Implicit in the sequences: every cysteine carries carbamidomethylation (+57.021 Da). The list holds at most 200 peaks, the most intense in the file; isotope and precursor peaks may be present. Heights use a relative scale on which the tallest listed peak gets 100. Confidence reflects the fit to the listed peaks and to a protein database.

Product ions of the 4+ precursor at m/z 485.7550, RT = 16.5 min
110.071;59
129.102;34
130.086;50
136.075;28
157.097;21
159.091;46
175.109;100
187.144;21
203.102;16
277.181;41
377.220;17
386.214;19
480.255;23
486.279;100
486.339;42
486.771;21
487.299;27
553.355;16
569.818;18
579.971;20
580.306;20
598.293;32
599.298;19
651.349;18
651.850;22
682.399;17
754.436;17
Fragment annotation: 553.355 y4, 277.181 y4 2+, 682.399 y5, 377.220 y6 2+, 569.818 y10 2+, 651.349 y11 2+, 480.255 y12 3+, 579.971 y15 3+, 203.102 b2, 175.109 a2, 110.071 imm(H), 136.075 imm(Y), 580.306 y15 3+ iso1, 651.850 y11 2+ iso1
Call: TTLGEHYGTINAEHLKR (90%)
Chemical formula: C84H134N26O27
Mass error: -0.1 ppm
Share of listed intensity explained: 48%
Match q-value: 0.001

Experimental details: Sample conditions: material: biological traces on historical clothing; extract: SDS-PAGE single band, trypsin digest. Digested with trypsin. The data come from Orbitrap Astral.